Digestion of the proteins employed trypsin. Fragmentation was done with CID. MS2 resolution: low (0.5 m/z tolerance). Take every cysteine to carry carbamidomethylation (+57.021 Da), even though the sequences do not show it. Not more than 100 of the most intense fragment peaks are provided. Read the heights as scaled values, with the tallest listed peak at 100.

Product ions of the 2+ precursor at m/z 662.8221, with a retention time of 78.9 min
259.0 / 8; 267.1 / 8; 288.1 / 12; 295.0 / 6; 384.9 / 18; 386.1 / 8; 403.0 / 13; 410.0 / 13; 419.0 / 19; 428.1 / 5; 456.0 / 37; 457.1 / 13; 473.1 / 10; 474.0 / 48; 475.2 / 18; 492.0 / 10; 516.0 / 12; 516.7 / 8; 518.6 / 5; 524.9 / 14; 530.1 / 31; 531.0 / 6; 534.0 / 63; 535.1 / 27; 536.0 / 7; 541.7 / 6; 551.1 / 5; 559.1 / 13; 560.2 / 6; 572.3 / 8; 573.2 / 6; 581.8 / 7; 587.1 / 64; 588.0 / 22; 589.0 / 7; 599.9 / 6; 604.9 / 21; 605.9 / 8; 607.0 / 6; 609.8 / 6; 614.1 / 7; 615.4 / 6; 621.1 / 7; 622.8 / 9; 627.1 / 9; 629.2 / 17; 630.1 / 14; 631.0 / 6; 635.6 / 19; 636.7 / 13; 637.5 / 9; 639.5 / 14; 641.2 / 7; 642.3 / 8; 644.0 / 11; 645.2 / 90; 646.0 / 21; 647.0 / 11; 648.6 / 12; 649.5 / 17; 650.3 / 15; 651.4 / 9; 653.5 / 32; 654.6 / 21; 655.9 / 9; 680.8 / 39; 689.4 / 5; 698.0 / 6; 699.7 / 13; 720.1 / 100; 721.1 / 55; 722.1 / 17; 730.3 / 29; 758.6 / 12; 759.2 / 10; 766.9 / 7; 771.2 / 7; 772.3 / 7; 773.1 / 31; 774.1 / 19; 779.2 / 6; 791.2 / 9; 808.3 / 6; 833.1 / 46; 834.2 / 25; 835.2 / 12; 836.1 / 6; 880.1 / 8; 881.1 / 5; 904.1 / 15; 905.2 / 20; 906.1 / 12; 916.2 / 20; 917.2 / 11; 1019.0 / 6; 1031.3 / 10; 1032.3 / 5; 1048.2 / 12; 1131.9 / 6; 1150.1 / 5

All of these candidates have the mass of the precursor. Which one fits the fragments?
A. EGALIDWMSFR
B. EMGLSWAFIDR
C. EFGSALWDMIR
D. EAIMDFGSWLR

Answer: C

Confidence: very high
Fragment annotation:
259.0	b2-H2O
288.1	y2
403.0	b4-H2O
419.0	y3
474.0	b5-H2O
492.0	b5
534.0	y4
535.1	y4 isotope
587.1	b6-H2O
588.0	b6-H2O isotope
653.5	parent-H2O^2+
720.1	y5
721.1	y5 isotope
773.1	b7-H2O
774.1	b7-H2O isotope
791.2	b7
833.1	y6
834.2	y6 isotope
904.1	y7
1031.3	y9-NH3
1032.3	y9-NH3 isotope